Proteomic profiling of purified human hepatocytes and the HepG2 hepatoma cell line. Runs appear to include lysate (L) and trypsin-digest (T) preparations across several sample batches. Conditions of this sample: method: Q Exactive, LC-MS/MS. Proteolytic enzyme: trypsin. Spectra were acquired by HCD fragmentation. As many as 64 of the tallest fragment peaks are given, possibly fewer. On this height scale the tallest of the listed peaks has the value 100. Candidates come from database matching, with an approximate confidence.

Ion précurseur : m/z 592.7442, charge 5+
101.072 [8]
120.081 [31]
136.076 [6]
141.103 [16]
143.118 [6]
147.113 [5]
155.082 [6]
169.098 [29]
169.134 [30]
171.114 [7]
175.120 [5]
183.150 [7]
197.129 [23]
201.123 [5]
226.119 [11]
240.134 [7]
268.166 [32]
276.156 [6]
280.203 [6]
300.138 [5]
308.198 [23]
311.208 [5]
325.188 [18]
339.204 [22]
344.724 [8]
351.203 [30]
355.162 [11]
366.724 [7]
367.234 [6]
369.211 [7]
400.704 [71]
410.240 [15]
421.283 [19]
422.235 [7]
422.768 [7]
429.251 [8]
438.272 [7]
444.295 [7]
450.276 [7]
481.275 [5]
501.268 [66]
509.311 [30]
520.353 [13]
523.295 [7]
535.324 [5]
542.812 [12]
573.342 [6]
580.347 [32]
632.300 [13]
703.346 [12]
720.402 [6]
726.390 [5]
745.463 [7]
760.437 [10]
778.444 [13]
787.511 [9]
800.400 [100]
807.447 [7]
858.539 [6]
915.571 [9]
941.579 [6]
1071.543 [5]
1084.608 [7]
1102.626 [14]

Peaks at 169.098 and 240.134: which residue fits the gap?
For a gap of 71.036, the match is alanine (A), with residue mass 71.037.

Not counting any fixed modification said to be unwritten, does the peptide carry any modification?
The answer is no.

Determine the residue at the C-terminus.
The residue is lysine (K).

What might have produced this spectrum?
- APAVAVAPTPVQPPIIVAPVATVPAMPQEK (confidence 99%)

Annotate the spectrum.
147.113 [y(1)]; 276.156 [y(2)]; 501.268 [y(4)]; 703.346 [y(6)]; 800.400 [y(7)]; 400.704 [y(7)++]; 169.098 [b(2)]; 240.134 [b(3)]; 339.204 [b(4)]; 410.240 [b(5)]; 509.311 [b(6)]; 580.347 [b(7)]; 778.444 [b(9)]; 1102.626 [b(12)]; 760.437 [b(9)-H2O]; 141.103 [a(2)]; 311.208 [a(4)]; 143.118 [int AV-CO]; 169.134 [int PV-CO]; 171.114 [int AV]; 197.129 [int PV]; 201.123 [int TV]; 226.119 [int QP]; 268.166 [int PAV]; 300.138 [int PAM]; 308.198 [int PPI]; 325.188 [int PVQ]; 355.162 [int PQE]; 367.234 [int VAPV]; 369.211 [int VAPT]; 421.283 [int PPII]; 438.272 [int PAVAV]; 520.353 [int PPIIV]; 101.072 [imm(Q)]